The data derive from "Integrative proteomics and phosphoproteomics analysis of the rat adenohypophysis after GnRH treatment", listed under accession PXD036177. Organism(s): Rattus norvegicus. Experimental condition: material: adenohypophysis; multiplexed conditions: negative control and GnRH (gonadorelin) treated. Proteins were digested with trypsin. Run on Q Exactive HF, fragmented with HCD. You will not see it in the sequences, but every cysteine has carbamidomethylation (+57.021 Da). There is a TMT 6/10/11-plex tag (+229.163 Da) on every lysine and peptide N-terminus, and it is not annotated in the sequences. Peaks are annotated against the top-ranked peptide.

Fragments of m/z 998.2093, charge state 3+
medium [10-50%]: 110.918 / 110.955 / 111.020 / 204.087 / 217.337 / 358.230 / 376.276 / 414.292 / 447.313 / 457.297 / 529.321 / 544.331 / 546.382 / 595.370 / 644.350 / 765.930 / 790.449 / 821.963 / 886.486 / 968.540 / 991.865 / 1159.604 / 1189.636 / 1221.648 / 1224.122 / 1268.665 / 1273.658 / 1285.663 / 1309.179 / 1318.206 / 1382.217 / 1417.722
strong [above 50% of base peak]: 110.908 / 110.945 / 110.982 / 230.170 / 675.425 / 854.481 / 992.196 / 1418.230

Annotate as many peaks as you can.
230.170 whole tag; 358.230 b2+; 376.276 y1+; 447.313 y2+; 457.297 b3+; 544.331 b4+; 546.382 y3+; 675.425 y4+; 790.449 y5+; 821.963 b12++; 854.481 y12++; 886.486 b13++; 968.540 y14++; 992.196 precursor-H2O+++; 1159.604 b19++; 1189.636 y18++; 1221.648 y10+; 1224.122 b20++; 1268.665 y20++; 1273.658 b21++; 1285.663 b11+; 1309.179 b22++; 1318.206 y21++

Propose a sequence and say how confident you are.
  GAVSAGQQELDKESGTSVDEVAK (prob. 99%)

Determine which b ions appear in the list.
b2, b3, b4, b11, b12, b13, b19, b20, b21 and b22.

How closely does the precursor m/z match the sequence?
By calculation the m/z is 998.2062, which means an error of +3.1 ppm.

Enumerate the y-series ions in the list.
y1, y2, y3, y4, y5, y10, y12, y14, y18, y20 and y21.

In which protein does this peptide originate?
Methionine aminopeptidase 2 (Metap2, P38062), residues 47 to 69; the same sequence is also encoded elsewhere (other genes: 1).